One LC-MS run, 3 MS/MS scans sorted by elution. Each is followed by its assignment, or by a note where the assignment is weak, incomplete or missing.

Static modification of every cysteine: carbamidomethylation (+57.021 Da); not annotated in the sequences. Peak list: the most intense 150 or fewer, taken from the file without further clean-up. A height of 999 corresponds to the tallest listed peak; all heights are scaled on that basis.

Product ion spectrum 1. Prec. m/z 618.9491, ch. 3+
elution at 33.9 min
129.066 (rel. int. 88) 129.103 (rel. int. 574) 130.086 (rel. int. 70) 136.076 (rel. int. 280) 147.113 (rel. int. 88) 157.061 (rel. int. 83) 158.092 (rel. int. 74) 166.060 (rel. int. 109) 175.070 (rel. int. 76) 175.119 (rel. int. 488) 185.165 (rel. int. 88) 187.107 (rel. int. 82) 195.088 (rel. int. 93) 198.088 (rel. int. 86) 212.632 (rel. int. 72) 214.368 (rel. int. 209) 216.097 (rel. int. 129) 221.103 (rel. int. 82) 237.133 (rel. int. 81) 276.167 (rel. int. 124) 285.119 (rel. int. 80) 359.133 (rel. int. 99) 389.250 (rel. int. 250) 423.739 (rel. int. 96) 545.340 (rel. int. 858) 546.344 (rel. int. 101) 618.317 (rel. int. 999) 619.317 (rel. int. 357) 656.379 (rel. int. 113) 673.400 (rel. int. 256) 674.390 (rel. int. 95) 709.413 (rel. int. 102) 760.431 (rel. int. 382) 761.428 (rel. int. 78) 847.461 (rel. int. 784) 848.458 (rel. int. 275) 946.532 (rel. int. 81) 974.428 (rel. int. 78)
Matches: no confident match
Neutral mass: 1853.825 Da

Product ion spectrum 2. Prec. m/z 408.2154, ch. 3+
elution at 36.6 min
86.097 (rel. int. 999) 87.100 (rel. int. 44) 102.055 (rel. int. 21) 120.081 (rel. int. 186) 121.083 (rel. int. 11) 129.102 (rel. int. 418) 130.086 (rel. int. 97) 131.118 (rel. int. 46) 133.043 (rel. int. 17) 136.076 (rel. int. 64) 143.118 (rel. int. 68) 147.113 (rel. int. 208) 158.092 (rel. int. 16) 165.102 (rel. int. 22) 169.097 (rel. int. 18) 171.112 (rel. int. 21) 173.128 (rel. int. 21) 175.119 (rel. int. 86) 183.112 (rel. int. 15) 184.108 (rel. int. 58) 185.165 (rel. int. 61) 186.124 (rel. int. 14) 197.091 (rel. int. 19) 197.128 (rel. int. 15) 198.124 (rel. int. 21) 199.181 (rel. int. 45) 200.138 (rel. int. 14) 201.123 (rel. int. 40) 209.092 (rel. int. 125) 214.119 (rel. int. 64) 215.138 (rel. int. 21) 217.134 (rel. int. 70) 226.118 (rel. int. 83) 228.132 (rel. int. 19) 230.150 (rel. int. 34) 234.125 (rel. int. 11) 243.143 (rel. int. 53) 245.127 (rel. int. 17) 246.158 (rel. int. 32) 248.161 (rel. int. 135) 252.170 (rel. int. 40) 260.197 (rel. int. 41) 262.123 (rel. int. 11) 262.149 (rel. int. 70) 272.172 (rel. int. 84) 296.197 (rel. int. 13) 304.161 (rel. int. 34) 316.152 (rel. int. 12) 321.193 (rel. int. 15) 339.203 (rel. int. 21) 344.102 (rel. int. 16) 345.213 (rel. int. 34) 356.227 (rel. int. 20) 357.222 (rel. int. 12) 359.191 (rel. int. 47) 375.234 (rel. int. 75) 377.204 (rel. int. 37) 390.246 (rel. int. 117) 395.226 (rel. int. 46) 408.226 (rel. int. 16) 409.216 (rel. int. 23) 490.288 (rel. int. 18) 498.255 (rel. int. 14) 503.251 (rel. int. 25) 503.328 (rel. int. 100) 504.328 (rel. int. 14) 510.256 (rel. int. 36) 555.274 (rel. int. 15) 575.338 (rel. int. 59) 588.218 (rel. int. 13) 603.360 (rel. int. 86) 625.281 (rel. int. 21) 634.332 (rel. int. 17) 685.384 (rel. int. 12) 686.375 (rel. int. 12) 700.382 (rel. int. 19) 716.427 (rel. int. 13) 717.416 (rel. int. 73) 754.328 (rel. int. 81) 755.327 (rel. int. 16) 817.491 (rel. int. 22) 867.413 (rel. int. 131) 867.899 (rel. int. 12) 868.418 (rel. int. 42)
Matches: {"INKIESFEDK": "strong, 95%"}
Mods: none
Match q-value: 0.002
Neutral mass: 1221.624 Da
Peak annotations: 86.097: Imm-L/I; 129.102: y1-H2O; 147.113: y1; 120.081: Imm-F; 867.413: y7; 130.086: y1-NH3; 754.328: y6; 87.100: Imm-L/I 13C; 868.418: y7 13C; 625.281: y5; 102.055: Imm-E; 339.203: b3-NH3; 356.227: b3; 228.132: b2; 755.327: y6 13C; 555.274: y9++; 498.255: y8++; 200.138: a2; 685.384: b6; 121.083: Imm-F 13C

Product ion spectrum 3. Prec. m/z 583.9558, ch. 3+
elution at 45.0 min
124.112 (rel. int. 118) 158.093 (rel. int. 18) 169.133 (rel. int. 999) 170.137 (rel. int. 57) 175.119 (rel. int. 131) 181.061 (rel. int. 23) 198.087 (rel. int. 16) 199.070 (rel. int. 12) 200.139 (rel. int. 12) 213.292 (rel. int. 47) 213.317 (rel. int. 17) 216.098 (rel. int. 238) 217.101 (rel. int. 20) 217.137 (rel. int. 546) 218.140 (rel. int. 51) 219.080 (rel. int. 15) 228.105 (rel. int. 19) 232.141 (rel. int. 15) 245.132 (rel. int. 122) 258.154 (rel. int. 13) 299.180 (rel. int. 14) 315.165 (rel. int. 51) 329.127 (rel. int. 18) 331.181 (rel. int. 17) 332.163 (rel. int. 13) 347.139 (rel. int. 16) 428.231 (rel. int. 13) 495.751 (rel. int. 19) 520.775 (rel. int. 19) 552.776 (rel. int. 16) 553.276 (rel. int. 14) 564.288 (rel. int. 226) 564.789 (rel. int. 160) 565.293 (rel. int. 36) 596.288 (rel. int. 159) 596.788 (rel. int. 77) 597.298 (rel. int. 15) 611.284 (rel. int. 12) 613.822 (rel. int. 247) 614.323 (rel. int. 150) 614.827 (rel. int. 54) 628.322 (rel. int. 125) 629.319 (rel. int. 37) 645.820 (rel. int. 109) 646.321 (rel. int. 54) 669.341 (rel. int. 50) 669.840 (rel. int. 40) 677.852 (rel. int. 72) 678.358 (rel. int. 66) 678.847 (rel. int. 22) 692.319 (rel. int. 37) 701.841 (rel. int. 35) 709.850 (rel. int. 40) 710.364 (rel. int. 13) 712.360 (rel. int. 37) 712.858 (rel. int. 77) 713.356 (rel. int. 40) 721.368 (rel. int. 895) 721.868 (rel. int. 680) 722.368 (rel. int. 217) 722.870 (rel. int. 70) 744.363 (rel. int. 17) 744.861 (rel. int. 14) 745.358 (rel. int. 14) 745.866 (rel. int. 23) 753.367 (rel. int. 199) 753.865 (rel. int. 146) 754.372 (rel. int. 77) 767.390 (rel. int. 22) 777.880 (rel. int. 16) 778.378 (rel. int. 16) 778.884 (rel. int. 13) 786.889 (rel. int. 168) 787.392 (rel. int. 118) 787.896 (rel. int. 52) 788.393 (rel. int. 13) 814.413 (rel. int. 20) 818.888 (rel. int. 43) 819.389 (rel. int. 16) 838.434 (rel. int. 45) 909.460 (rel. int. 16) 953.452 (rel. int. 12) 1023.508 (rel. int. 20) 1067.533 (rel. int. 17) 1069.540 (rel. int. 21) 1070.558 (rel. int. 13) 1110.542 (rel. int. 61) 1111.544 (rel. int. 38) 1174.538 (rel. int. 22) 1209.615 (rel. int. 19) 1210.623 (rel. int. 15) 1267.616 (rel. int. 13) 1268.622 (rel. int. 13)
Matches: no confident match
Neutral mass: 1748.846 Da

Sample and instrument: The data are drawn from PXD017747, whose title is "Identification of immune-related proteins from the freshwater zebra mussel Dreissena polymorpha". Origin (species): Dreissena polymorpha. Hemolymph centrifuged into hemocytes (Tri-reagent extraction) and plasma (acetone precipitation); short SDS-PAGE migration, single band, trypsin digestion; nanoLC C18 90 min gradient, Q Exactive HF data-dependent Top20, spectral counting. The digestion used trypsin. Note that the instrument was Q Exactive HF.